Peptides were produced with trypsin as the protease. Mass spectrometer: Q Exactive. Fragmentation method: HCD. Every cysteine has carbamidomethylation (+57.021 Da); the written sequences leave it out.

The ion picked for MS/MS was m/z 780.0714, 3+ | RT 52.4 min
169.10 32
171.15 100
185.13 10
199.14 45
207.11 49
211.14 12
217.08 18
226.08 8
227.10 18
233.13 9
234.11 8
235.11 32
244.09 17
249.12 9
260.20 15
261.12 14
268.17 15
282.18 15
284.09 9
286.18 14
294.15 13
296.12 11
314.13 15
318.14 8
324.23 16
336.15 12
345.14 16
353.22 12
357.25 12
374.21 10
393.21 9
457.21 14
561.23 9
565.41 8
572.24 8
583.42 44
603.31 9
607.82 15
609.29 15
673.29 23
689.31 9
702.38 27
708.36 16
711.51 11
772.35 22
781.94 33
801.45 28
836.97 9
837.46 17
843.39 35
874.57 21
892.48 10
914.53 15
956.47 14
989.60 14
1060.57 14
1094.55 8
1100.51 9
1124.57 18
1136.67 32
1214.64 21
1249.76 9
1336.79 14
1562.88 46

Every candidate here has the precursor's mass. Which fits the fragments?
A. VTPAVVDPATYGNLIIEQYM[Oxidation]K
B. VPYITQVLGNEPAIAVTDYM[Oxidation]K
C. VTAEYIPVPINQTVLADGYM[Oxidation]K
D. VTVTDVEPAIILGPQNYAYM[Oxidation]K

Choose B, VPYITQVLGNEPAIAVTDYM[Oxidation]K.

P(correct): 99%
Fragment matches:
282.18 int(PAI)
294.15 y2
353.22 int(PAIA)
374.21 int(PYI)
393.21 y3-CH4SO
457.21 y3
572.24 y4
603.31 int(PYITQ)
609.29 y5-CH4SO
673.29 y5
702.38 b6
708.36 y6-CH4SO
772.35 y6
801.45 b7
843.39 y7
892.48 y8-CH4SO
914.53 b8
956.47 y8
1060.57 y10-CH4SO
1124.57 y10
1214.64 b11